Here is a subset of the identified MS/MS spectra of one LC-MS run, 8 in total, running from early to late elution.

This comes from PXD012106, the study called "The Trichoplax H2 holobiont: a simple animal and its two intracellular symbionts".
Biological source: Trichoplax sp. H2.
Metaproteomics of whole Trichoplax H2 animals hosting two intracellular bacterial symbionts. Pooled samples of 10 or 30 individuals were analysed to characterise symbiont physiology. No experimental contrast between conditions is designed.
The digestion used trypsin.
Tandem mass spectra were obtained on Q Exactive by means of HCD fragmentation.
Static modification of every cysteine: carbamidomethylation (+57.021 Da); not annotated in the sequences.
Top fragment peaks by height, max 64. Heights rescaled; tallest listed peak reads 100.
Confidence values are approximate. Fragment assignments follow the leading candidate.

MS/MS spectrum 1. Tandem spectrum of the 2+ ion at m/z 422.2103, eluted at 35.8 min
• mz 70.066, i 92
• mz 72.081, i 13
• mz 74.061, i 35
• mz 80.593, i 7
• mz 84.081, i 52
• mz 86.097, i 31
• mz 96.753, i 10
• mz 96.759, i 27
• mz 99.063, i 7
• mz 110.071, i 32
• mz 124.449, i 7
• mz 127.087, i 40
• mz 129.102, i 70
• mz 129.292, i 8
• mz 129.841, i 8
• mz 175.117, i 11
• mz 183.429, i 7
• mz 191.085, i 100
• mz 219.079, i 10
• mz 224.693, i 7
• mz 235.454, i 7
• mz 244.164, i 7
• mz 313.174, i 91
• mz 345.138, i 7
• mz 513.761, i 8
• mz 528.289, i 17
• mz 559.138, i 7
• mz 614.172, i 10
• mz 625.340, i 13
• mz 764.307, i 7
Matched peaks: 175.117 y1, 528.289 y5, 625.340 y6, 313.174 y6^2, 219.079 b2, 191.085 a2, 70.066 Imm-P
Shortlist:
#1 M[Oxidation]APPNAAR [90%]

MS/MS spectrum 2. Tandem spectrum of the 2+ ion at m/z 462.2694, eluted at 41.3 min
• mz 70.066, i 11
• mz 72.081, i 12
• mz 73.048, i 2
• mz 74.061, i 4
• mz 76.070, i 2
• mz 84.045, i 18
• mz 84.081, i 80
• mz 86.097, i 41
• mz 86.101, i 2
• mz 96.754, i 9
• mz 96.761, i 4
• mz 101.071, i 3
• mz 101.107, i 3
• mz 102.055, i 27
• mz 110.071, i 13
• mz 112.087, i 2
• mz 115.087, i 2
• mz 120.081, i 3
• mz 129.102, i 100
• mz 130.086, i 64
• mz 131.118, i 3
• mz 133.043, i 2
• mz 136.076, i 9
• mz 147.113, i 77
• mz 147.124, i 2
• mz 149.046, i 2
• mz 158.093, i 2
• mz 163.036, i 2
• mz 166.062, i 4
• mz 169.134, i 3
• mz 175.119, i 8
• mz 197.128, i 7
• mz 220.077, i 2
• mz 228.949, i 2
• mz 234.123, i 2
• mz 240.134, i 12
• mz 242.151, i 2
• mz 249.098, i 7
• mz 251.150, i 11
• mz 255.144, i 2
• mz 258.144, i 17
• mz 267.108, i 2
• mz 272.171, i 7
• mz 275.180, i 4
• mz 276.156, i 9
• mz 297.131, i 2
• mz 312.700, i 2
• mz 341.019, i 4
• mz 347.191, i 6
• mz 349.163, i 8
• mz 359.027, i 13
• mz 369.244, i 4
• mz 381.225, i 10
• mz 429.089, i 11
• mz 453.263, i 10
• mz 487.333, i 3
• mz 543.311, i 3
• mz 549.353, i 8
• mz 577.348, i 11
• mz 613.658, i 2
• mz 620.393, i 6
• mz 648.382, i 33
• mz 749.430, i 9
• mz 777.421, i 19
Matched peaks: 147.113 y1, 276.156 y2, 347.191 y3, 543.311 y5, 381.225 b3, 577.348 b5, 648.382 b6, 777.421 b7, 129.102 y1-H2O, 130.086 y1-NH3, 258.144 y2-H2O, 84.045 a1, 197.128 a2, 549.353 a5, 749.430 a7, 453.263 precursor-H2O^2, 70.066 Imm-P, 72.081 Imm-V, 84.081 Imm-K-NH3, 86.097 Imm-L/I, 101.071 Imm-Q, 101.107 Imm-K, 102.055 Imm-E, 112.087 Imm-R-NH3
Shortlist:
#1 [Gln->pyro-Glu]-QLRPVAEK [90%]

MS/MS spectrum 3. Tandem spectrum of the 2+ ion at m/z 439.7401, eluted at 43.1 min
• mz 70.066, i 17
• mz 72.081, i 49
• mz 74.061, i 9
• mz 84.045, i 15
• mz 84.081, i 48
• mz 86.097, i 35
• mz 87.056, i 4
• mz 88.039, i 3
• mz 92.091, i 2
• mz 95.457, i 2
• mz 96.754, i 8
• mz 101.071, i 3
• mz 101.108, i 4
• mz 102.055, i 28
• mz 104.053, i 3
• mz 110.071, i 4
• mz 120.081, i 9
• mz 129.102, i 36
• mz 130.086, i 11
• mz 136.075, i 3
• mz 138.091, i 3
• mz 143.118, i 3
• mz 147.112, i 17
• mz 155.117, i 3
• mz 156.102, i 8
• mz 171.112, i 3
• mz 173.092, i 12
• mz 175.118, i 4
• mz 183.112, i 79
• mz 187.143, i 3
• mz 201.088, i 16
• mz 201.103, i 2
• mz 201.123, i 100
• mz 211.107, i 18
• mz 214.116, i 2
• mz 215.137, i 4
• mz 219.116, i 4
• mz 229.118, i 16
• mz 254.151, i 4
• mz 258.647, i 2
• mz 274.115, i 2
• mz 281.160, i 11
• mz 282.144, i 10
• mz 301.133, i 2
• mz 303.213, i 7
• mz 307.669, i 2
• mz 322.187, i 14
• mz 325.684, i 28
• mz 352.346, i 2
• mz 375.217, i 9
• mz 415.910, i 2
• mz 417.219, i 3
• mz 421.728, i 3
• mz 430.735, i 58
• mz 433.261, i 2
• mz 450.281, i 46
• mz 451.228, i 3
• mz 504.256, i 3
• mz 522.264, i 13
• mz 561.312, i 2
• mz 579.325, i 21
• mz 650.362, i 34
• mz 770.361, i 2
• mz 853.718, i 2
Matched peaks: 147.112 y1, 303.213 y2, 450.281 y3, 579.325 y4, 650.362 y5, 325.684 y5^2, 375.217 y6^2, 229.118 b2, 129.102 y1-H2O, 130.086 y1-NH3, 561.312 y4-H2O, 281.160 y4-H2O^2, 211.107 b2-H2O, 282.144 b3-H2O, 102.055 a1, 201.123 a2, 430.735 precursor-H2O^2, 143.118 internal-VA-CO, 171.112 internal-VA, 173.092 internal-AE-CO, 201.088 internal-AE, 504.256 internal-AEFR, 72.081 Imm-V, 84.045 Imm-E-H2O, 84.081 Imm-K-NH3, 101.108 Imm-K, 120.081 Imm-F
Shortlist:
#1 EVAEFRK [99%]

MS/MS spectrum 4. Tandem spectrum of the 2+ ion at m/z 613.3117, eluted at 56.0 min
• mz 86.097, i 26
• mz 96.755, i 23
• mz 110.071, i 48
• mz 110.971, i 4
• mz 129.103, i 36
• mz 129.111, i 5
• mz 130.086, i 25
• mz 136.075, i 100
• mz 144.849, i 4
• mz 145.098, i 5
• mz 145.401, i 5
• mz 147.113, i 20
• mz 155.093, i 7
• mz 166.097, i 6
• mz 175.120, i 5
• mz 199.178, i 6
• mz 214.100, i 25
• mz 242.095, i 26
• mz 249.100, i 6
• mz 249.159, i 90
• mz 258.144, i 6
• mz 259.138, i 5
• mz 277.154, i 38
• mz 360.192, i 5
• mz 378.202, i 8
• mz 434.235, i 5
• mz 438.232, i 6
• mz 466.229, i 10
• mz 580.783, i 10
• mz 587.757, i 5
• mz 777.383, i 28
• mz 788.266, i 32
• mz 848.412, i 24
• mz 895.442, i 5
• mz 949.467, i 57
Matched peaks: 175.120 y1, 434.235 y4, 777.383 y7, 848.412 y8, 949.467 y9, 277.154 b2, 378.202 b3, 466.229 y9-H2O^2, 360.192 b3-H2O, 249.159 a2, 86.097 Imm-L/I, 136.075 Imm-Y
Shortlist:
#1 YLTATNQATSR [99%]

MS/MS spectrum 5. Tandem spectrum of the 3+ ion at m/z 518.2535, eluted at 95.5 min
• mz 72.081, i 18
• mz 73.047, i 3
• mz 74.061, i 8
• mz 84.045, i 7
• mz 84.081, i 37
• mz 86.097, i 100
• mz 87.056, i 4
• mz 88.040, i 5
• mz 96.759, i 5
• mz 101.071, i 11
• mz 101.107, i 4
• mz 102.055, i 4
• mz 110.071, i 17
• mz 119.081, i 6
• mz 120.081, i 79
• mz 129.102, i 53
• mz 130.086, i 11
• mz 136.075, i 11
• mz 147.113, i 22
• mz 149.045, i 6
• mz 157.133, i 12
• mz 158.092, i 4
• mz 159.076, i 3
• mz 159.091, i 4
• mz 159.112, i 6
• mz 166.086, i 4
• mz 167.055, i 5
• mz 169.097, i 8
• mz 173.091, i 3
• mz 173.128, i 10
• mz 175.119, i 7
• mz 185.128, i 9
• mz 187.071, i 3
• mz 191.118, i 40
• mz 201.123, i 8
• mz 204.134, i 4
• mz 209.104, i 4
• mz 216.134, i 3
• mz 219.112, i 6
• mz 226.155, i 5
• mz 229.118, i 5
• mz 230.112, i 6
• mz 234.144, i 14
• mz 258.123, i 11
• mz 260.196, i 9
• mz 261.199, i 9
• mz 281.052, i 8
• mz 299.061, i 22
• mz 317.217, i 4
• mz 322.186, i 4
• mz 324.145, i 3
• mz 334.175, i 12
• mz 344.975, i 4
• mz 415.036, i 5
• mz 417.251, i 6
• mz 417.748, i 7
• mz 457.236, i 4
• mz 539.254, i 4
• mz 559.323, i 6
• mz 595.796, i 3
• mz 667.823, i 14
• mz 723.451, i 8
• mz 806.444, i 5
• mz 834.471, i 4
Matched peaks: 147.113 y1, 74.061 y1^2, 234.144 y2, 539.254 y10^2, 595.796 y11^2, 667.823 y13^2, 219.112 b2, 129.102 y1-H2O, 130.086 y1-NH3, 216.134 y2-H2O, 201.123 y4-NH3^2, 258.123 b3-H2O, 191.118 a2, 157.133 internal-AI-CO, 185.128 internal-AI, 229.118 internal-ID, 84.045 Imm-E-H2O, 84.081 Imm-K-NH3, 86.097 Imm-L/I, 88.040 Imm-D, 101.107 Imm-K, 102.055 Imm-E, 120.081 Imm-F
Shortlist:
#1 AFGSIDEDKDGAISK [90%]

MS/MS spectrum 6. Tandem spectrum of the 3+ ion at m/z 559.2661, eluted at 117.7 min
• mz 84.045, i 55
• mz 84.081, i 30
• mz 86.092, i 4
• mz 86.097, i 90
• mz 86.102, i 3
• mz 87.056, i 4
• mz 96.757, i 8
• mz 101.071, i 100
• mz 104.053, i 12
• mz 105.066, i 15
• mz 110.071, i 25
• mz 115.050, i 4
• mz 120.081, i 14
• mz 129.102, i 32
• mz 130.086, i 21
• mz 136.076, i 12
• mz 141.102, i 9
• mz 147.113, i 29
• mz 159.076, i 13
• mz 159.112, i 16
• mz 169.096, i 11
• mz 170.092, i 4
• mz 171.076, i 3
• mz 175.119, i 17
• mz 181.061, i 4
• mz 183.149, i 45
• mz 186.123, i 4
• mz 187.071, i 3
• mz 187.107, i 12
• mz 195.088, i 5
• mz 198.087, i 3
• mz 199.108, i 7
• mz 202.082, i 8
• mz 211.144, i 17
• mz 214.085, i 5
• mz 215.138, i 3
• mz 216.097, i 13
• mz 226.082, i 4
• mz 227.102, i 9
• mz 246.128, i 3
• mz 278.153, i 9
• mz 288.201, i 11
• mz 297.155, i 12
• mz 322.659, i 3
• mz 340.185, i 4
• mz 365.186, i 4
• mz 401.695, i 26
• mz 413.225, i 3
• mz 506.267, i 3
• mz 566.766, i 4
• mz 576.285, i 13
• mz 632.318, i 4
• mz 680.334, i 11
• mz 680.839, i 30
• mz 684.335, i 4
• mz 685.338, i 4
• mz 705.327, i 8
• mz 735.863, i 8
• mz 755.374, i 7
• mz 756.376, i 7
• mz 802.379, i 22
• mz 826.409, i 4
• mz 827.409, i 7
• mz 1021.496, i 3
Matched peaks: 175.119 y1, 413.225 y3, 576.285 y4, 705.327 y5, 802.379 y6, 401.695 y6^2, 202.082 b2, 340.185 internal-LPE, 84.045 Imm-E-H2O, 86.097 Imm-L/I, 87.056 Imm-N, 101.071 Imm-Q, 110.071 Imm-H, 136.076 Imm-Y
Shortlist:
#1 SNQCLASLPEYTHR [90%]

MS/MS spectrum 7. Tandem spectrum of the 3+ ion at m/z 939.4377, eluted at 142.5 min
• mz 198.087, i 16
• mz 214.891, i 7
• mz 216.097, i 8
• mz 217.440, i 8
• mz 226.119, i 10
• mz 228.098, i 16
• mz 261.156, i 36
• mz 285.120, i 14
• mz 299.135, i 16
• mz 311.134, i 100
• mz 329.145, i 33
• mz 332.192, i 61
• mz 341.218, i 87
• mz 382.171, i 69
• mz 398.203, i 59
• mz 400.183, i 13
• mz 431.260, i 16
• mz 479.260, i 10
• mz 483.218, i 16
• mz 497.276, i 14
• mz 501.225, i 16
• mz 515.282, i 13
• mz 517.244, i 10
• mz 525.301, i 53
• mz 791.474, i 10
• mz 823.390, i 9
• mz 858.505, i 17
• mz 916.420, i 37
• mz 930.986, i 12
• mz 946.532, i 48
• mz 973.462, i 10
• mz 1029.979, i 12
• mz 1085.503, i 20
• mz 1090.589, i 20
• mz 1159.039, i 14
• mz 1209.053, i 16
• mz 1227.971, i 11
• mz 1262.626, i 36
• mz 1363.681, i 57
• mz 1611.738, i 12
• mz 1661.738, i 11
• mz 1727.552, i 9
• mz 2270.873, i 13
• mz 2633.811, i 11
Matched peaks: 261.156 y2, 332.192 y3, 431.260 y4, 858.505 y8, 823.390 y16^2, 916.420 y18^2, 1029.979 y20^2, 1209.053 y23^2, 228.098 b2, 329.145 b3, 400.183 b4, 501.225 b5, 1085.503 y21-NH3^2, 311.134 b3-H2O, 382.171 b4-H2O, 483.218 b5-H2O, 198.087 internal-NT-H2O, 216.097 internal-NT
Shortlist:
#1 [Acetyl]-ANTATEQNIDAGNGNDSNEGKELVANK [90%]

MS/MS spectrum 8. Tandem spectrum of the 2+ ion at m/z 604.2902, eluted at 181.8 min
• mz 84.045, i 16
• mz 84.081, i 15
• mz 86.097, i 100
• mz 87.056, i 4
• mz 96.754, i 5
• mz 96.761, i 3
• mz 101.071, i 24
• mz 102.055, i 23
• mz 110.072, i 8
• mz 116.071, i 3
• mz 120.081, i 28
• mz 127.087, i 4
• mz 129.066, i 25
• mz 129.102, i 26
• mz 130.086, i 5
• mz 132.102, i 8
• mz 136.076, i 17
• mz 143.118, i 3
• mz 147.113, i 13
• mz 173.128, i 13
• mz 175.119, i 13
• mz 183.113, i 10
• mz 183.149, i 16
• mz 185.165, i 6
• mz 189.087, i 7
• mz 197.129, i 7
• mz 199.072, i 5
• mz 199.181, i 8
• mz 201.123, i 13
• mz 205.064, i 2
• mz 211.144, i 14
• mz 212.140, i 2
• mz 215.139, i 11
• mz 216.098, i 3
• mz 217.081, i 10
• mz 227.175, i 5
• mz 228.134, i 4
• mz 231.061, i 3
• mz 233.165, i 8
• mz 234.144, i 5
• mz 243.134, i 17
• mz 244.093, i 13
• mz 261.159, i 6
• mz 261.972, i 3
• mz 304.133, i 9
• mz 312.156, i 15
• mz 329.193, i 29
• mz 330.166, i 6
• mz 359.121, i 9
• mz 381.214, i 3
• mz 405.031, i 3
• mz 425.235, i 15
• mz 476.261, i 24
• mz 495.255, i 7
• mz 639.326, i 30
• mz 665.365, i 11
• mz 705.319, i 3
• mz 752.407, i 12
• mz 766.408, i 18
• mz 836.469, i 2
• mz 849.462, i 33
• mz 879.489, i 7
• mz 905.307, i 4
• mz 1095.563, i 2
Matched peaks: 175.119 y1, 329.193 y3, 476.261 y4, 639.326 y5, 752.407 y6, 849.462 y7, 425.235 y7^2, 129.066 b2, 244.093 b3, 359.121 b4, 101.071 a2, 216.098 a3, 183.149 internal-PL-CO, 211.144 internal-PL, 231.061 internal-DD, 86.097 Imm-L/I, 120.081 Imm-F, 136.076 Imm-Y
Shortlist:
#1 GADDPLYFPGR [99%]
Likely interfering peptide: LSELTGINFSK (2+, m/z 604.83): 147.113 y1, 201.123 b2, 234.144 y2, 330.166 b3, 381.214 y3, 495.255 y4, 665.365 y6, 766.408 y7, 879.489 y8, 1095.563 y10